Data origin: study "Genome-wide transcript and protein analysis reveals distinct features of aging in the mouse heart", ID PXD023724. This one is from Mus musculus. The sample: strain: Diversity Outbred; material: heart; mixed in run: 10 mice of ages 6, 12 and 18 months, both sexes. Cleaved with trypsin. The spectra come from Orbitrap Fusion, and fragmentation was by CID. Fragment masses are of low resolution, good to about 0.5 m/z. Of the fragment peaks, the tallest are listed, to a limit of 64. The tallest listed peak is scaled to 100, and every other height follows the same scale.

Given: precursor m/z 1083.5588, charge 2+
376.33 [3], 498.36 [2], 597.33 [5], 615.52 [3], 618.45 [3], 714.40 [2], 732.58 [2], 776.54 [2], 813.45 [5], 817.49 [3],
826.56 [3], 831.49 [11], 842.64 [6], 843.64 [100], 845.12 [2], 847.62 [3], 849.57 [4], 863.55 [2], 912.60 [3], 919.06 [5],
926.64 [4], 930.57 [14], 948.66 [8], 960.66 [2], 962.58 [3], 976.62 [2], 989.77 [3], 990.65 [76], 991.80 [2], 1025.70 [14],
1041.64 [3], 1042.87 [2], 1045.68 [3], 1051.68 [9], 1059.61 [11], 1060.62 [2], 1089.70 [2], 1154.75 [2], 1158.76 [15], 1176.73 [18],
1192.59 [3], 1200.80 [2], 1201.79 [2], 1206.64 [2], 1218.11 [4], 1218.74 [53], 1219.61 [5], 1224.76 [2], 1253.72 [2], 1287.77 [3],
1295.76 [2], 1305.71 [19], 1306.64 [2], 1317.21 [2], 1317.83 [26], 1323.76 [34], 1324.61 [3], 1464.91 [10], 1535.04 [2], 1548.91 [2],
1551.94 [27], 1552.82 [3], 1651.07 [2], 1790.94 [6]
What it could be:
* TIDWVSFVEVM(ox)PQNQK(tmt) 99%
Chemical formula: C95[13C]4H153N22[15N]O29S | Calculated monoisotopic mass: 2165.1030 Da | Error: +0.0 ppm | Share of listed intensity explained: 83% | Cleavages seen: 11 of 15 | Protein's organism: Mus musculus | Observed mass: 2165.103 Da
Matched peaks: 376.33 -> y1, 498.36 -> b4-H2O, 597.33 -> b5-H2O, 615.52 -> b5, 618.45 -> y3, 776.54 -> y11^2, 826.56 -> y5-NH3, 831.49 -> b7-H2O, 843.64 -> y5, 849.57 -> b7, 919.06 -> y13^2, 930.57 -> b8-H2O, 948.66 -> b8, 990.65 -> y6, 991.80 -> y6 isotope, 1059.61 -> b9-H2O, 1089.70 -> y7, 1158.76 -> b10-H2O, 1176.73 -> b10, 1200.80 -> y8-H2O, 1218.74 -> y8, 1219.61 -> y8 isotope, 1305.71 -> b11-H2O, 1306.64 -> b11-H2O isotope, 1317.83 -> y9, 1323.76 -> b11, 1324.61 -> b11 isotope, 1464.91 -> y10, 1548.91 -> b13, 1551.94 -> y11, 1552.82 -> y11 isotope, 1651.07 -> y12, 1790.94 -> b15